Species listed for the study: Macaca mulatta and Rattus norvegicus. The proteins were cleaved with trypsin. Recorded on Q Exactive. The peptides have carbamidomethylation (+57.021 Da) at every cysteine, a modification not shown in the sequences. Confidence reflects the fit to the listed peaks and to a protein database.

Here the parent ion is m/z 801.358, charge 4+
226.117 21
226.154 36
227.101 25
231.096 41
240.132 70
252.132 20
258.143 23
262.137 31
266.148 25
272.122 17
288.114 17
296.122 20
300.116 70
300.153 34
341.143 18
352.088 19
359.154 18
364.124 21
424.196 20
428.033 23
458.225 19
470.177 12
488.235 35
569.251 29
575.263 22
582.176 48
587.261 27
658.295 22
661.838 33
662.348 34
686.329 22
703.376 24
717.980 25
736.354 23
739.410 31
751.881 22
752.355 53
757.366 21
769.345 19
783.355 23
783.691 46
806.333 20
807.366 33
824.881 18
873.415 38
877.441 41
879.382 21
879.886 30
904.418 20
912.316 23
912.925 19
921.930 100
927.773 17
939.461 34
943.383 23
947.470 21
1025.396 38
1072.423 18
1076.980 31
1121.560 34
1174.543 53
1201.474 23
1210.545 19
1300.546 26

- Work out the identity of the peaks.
    240.13 b_3-H2O
  258.14 b_3
  262.14 y_2
  272.12 internal AEA
  288.11 internal SAE
  300.15 internal AEV
  341.14 internal TQE-H2O
  359.15 internal TQE
  364.12 internal PVS(+79.97)
  458.23 b_5
  488.24 y_4
  569.25 b_6-H2O
  575.26 y_5
  587.26 b_6
  686.33 b_7
  757.37 b_8
  806.33 y_7
  879.38 y_15(2+)
  879.89 y_15(2+) M+1
  943.38 y_8
  1072.42 y_9
  1174.54 y_21-H3PO4(2+)
  1201.47 y_10
  1300.55 y_11

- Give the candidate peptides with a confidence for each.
  1. VSAEAEVAPVS(+79.97)PEVTQEVVEEHCASPEDK (high)

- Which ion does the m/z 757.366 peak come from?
  m/z 757.366 is assigned as b_8, that is, the first 8 residues (VSAEAEVA), charge 1+.

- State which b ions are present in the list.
  b3, b5, b6, b7 and b8.